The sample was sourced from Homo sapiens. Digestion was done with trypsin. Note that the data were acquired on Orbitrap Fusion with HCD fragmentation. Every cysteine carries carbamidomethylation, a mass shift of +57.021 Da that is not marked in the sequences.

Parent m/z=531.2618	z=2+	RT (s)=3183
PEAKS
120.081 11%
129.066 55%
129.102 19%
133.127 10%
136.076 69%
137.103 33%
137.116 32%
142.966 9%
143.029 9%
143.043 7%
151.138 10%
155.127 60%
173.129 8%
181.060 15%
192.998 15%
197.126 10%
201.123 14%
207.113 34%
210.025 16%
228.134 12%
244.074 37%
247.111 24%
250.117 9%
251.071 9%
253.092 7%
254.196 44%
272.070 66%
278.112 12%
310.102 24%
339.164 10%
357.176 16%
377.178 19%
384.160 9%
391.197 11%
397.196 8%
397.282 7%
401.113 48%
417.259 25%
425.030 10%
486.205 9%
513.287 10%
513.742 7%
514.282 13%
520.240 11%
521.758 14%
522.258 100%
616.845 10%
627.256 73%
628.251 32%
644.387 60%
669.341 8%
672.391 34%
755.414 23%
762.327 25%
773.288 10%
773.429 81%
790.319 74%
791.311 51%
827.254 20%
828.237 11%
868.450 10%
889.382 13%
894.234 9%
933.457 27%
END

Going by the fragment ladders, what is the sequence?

The uncharged mass of the precursor at m/z 531.2618 (2+) is 1060.509 Da.

y series | from C-terminus | start H2O + H+ (19.018):
y1 155.127: +136.109 = K(+8.01)
y2 254.196: +99.069 = V
y3 417.259: +163.063 = Y
y5 644.387: +227.128 = a gap that could be A + R, or L/I + N, or Q + V
y6 773.429: +129.042 = E
y7 933.457: +160.028 = C(+57.02)
From: last y ion; to: whole peptide (MH+); difference: 128.06 = Q

That gives QCE<gap 227.128>YVK[+8.0142]; these steps do not settle the rest.

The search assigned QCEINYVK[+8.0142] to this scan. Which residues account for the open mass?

IN weighs 227.127, for the gap of 227.128.
Peptide mass: 1060.510 Da (calculated).

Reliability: confident, 99%
Peaks accounted for: y1 155.127, y2 254.196, y3 417.259, y5 644.387, y6 773.429, y7 933.457, y1-H2O 137.116, y6-H2O 755.414, b2-NH3 272.070, b3-NH3 401.113, b5-H2O 627.256, b6-H2O 790.319, b6-NH3 791.311, b7-H2O 889.382, precursor-H2O(2+) 522.258, internal IN 228.134, internal NY-CO 250.117, internal NY 278.112, internal EIN-H2O 339.164, internal EIN 357.176, internal INY 391.197, internal EINY 520.240, imm(Y) 136.076